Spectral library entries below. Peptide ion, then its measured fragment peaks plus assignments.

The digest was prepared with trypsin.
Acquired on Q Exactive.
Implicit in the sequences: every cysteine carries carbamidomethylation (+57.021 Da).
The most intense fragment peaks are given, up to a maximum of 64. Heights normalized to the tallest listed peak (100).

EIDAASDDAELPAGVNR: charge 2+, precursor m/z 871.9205
<pre>
(136.076 11)
(175.118 34) "y1"
(187.071 11) "int(DA)"
(187.144 16)
(197.129 2)
(214.431 47)
(215.139 36) "a2"
(225.123 11) "b2-H2O"
(246.155 16)
(258.108 2) "int(DAA)"
(340.149 31) "b3-H2O"
(613.340 100) "y6"
(726.426 25) "y7"
(855.467 16) "y8"
(926.502 19) "y9"
(1041.532 16) "y10"
(1156.553 19) "y11"
(1243.587 56) "y12"
(1314.628 20) "y13"
</pre>
ID confidence: good, 90%